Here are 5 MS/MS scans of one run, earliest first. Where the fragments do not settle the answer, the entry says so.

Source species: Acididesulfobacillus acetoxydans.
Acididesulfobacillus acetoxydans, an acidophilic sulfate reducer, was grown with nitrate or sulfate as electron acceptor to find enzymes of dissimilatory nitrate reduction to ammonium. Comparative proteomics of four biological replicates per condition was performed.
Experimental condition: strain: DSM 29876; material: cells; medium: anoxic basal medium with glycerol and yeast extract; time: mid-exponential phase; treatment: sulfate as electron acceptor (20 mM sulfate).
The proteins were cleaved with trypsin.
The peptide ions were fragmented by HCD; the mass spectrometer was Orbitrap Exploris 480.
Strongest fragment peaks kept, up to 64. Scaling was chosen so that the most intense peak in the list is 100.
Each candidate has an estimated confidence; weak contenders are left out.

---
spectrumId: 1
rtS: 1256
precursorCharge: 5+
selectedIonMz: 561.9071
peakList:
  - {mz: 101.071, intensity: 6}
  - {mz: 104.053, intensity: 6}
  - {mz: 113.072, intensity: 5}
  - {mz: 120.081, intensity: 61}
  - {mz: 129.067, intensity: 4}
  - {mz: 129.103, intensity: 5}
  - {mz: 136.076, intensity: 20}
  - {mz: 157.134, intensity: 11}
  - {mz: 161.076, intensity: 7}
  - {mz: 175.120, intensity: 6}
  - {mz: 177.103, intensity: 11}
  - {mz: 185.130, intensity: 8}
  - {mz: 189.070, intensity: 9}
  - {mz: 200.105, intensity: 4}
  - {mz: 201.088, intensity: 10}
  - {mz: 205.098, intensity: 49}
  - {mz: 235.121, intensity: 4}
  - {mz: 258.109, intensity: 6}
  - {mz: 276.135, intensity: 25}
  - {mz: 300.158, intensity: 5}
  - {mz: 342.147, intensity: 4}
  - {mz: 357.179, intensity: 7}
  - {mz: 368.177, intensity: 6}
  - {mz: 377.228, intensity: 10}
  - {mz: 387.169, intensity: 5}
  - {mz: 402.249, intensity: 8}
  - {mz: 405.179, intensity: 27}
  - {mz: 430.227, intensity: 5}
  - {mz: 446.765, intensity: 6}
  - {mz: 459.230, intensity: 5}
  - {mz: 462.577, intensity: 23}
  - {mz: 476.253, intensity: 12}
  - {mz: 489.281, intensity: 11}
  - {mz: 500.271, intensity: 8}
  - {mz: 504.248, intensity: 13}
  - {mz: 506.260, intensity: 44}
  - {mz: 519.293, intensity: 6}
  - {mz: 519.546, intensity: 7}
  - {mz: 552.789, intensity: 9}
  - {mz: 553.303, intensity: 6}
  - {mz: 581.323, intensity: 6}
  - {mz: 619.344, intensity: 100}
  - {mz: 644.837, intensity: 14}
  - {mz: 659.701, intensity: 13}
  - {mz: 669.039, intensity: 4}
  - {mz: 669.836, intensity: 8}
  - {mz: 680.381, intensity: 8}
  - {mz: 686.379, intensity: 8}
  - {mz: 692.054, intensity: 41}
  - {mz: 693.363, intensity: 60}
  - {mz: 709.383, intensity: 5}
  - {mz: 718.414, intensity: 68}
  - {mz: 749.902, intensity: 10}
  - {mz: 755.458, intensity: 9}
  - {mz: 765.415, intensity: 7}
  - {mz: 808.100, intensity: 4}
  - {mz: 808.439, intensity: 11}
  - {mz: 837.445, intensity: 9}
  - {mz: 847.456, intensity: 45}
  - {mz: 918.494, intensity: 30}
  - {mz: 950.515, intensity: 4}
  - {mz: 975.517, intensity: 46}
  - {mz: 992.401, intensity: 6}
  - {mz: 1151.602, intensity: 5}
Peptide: FGIIGLNNALPSVAYAPM(+15.99)GGVKQSGLGR at M+2
ID confidence: very low, 15%
Alternative assignments: FGIIGLNN(+0.98)ALPSVAYAPM(+15.99)GGVKQSGLGR at M+1 - very low, 10%; FGIIGLN(+0.98)NALPSVAYAPM(+15.99)GGVKQSGLGR at M+1 - very low, 10%
Neutral mass: 2804.499 Da (M+2 peak)
Assignments, taking the likeliest candidate: 120.081 imm. F, 205.098 b(2), 136.076 imm. Y, 489.281 y(5), 177.103 a(2), 402.249 y(4), 104.053 imm. M, 175.120 y(1), 101.071 imm. Q

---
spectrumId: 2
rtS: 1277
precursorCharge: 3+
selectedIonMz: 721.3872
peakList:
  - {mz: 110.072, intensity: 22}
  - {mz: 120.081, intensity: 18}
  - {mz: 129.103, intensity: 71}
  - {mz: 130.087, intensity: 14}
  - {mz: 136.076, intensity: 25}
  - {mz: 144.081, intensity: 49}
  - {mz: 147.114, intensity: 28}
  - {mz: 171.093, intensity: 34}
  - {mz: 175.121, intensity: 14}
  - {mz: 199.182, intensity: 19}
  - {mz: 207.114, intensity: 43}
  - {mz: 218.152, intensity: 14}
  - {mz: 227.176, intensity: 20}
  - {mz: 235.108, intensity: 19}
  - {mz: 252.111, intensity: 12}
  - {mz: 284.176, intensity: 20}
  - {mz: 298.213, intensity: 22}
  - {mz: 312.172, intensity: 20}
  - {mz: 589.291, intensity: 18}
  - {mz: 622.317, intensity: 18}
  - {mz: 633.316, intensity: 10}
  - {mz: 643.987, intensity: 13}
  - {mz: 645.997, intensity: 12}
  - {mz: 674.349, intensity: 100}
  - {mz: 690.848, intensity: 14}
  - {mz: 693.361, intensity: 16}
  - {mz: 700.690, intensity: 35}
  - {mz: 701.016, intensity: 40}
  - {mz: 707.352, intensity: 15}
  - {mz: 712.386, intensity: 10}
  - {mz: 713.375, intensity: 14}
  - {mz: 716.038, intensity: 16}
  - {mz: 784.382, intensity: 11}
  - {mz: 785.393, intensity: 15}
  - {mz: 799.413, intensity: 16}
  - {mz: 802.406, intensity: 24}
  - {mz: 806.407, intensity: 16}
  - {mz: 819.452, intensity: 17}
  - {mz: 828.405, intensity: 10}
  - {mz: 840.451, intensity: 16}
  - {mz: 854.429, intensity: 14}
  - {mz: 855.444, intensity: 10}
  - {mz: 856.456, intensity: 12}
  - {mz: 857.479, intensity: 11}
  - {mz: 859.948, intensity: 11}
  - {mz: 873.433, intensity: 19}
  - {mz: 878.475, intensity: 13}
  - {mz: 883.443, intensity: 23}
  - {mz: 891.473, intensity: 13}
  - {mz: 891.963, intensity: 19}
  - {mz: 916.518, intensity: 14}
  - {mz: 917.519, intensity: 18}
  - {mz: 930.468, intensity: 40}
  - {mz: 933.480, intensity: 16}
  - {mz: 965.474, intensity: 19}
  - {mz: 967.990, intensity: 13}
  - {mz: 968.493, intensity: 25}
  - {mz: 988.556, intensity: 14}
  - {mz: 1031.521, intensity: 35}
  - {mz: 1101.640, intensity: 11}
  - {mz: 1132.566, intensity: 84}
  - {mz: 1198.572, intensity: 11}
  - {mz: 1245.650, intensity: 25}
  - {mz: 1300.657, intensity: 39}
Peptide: LIAVHQDAGGQAHDLALAYAK
ID confidence: high, 90%
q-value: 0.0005; Organism: Acididesulfobacillus acetoxydans; Neutral mass: 2161.140 Da; Peptide ends: one end was not made by the enzyme
Assignments: 129.103 y(1)-H2O, 147.114 y(1), 136.076 imm. Y, 968.493 y(19)(2+), 883.443 y(17)(2+), 110.072 imm. H, 298.213 b(3), 227.176 b(2), 199.182 a(2), 622.317 y(18)(3+), 799.413 b(16)(2+), 693.361 y(14)(2+), 707.352 b(14)(2+), 130.087 y(1)-NH3, 218.152 y(2), 891.473 b(18)(2+), 645.997 y(19)(3+)

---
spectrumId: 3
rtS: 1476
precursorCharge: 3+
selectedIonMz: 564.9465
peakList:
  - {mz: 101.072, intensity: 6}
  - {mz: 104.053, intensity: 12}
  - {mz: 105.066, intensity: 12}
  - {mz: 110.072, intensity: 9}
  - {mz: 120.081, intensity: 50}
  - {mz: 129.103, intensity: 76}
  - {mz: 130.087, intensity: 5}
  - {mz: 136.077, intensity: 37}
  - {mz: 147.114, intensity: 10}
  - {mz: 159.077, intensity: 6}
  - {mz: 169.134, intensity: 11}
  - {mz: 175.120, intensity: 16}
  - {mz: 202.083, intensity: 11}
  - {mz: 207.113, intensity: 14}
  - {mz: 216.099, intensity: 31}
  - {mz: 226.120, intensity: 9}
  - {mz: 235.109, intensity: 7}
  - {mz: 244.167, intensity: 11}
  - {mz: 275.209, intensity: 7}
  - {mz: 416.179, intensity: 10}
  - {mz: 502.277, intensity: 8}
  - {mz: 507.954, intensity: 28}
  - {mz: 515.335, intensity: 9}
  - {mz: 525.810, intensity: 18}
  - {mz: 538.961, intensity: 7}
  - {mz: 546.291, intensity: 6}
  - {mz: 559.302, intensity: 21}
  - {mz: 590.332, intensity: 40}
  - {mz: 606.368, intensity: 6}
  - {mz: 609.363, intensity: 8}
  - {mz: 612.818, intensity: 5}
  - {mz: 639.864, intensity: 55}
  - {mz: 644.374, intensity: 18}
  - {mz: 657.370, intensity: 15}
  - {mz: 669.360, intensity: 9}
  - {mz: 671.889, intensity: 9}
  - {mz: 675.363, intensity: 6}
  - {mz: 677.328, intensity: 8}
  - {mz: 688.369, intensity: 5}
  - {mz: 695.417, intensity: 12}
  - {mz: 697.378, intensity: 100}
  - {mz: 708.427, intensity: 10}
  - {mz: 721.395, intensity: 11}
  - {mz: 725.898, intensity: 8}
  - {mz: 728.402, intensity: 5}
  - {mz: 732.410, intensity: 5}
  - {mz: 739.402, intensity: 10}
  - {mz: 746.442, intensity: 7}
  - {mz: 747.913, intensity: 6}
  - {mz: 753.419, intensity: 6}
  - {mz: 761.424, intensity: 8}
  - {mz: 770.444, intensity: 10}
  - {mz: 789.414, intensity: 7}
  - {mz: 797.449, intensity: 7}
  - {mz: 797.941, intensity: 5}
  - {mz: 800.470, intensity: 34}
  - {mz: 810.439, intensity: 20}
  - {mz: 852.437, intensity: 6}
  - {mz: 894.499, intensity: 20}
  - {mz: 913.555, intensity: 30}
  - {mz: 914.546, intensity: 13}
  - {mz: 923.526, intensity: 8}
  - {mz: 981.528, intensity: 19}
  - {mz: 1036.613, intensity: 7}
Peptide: DAKFQSYMDALM(+15.99)KK at M+1
ID confidence: high, 90%
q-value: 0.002; Neutral mass: 1691.818 Da (M+1 peak)
Assignments: 129.103 y(1)-H2O, 120.081 imm. F, 136.077 imm. Y, 104.053 imm. M, 721.395 y(6), 147.114 y(1), 677.328 b(6), 275.209 y(2), 852.437 y(7), 101.072 imm. Q, 159.077 a(2), 606.368 y(5), 130.087 y(1)-NH3

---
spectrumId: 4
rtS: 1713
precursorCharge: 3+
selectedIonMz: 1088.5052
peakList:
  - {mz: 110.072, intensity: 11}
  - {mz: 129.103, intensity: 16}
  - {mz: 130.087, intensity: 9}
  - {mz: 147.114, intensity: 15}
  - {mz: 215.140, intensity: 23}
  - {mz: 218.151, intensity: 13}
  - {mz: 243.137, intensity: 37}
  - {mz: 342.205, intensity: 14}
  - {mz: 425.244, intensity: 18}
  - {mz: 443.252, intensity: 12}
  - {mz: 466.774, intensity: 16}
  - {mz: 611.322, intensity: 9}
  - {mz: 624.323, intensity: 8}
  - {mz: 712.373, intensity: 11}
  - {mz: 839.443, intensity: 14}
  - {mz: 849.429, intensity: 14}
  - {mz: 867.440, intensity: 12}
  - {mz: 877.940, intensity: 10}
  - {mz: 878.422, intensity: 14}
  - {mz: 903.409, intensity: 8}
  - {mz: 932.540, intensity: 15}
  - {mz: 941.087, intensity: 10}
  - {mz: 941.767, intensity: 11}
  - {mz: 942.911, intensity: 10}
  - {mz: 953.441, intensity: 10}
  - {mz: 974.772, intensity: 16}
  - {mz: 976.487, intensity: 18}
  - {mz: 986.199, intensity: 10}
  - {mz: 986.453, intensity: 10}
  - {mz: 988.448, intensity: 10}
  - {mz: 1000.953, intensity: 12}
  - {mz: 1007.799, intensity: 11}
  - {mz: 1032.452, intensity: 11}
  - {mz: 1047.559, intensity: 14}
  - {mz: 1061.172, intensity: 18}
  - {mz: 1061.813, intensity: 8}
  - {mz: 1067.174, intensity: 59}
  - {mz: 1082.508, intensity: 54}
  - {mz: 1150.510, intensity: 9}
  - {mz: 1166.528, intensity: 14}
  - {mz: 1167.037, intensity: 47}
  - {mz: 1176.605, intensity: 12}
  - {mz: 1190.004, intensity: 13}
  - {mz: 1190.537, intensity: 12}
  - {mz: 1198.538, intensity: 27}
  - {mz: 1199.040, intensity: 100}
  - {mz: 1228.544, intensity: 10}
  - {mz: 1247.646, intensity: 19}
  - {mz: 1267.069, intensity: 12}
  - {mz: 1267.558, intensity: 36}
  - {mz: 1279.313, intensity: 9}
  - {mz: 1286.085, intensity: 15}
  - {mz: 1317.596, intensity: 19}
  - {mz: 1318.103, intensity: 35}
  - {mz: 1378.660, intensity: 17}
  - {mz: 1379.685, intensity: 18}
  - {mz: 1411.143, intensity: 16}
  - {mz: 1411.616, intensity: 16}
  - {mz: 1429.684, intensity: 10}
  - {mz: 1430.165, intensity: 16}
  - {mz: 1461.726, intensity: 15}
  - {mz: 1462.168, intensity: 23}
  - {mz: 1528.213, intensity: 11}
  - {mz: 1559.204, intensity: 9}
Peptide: ELVTWTHPANDEDTQM(+15.99)MAEDNLRMSLAK at M+1
ID confidence: low, 55%
Alternative assignments: ELVTWTHPANDEDTQ(+0.98)M(+15.99)MAEDNLRMSLAK - very low, 15%; ELVTWTHPANDEDTQ(+0.98)MM(+15.99)AEDNLRMSLAK - very low, 10%
Neutral mass: 3262.494 Da (M+1 peak)
Assignments, taking the likeliest candidate: 1199.040 y(21)(2+) 13C, 1082.508 p-NH3(3+), 243.137 b(2), 1318.103 y(23)(2+) 13C, 1198.538 y(21)(2+), 215.140 a(2), 1247.646 y(11), 1317.596 y(23)(2+), 425.244 b(4)-H2O, 129.103 y(1)-H2O, 466.774 y(8)(2+), 1461.726 y(13)-CH4SO, 147.114 y(1), 932.540 y(8), 342.205 b(3), 839.443 a(7), 849.429 b(7)-H2O, 1047.559 y(9), 218.151 y(2), 1176.605 y(10), 1267.069 y(22)(2+), 443.252 b(4), 867.440 b(7), 712.373 b(6)-H2O, 110.072 imm. H, 942.911 b(16)(2+), 130.087 y(1)-NH3, 611.322 b(5)-H2O, 624.323 y(11)(2+)

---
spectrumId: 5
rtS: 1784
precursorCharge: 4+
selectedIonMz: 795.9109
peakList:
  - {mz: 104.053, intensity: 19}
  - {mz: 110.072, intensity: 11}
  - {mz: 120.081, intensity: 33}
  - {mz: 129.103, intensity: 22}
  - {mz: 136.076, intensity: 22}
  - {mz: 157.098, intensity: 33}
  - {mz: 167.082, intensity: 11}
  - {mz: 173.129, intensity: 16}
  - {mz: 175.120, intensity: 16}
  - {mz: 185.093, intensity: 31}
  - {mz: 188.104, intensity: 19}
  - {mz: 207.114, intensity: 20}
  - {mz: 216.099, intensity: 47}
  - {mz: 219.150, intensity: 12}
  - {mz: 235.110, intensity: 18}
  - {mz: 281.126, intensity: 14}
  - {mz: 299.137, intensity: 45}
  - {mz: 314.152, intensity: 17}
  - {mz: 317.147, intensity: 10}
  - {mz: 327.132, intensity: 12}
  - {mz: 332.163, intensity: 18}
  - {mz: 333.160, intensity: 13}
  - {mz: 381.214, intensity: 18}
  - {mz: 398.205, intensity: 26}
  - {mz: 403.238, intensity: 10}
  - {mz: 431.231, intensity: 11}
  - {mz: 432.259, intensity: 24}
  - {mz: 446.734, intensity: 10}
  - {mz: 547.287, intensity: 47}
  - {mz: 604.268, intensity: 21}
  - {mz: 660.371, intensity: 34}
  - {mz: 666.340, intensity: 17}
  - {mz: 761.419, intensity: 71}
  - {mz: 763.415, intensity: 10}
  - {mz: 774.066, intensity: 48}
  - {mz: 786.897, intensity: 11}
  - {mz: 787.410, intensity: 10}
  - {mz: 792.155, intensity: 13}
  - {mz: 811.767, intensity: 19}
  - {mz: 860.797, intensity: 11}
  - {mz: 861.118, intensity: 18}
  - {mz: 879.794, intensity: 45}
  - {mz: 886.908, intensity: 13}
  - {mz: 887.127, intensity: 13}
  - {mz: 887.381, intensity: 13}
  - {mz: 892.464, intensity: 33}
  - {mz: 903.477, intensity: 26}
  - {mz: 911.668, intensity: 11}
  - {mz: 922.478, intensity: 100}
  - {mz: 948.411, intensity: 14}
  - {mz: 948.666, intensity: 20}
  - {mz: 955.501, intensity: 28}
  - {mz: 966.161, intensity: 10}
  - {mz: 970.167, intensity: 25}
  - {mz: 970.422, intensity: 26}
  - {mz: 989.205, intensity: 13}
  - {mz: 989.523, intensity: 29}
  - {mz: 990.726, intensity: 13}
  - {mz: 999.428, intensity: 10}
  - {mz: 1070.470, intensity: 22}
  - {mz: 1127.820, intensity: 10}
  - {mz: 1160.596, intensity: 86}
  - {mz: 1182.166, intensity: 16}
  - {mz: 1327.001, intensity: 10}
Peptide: NTTVGAGFLPAHLRPIAGSLHAN(-17.03)GNPWSGER
ID confidence: very low, 15%
Alternative assignments: NTTVGAGFLPAHLRPIAGSLHANGN(-17.03)PWSGER - very low, 15%
Neutral mass: 3179.614 Da
Assignments, taking the likeliest candidate: 922.478 y(27)(3+), 1160.596 y(22)(2+), 774.066 y(22)(3+), 216.099 b(2), 299.137 b(3)-H2O, 879.794 y(25)(3+), 157.098 internal VG, 120.081 imm. F, 955.501 y(28)(3+), 398.205 b(4)-H2O, 903.477 y(26)(3+), 129.103 internal VG-CO, 1070.470 y(10), 604.268 y(11)(2+), 811.767 y(23)(3+), 188.104 a(2), 175.120 y(1), 333.160 internal GAGF, 110.072 imm. H, 317.147 b(3), 999.428 y(9)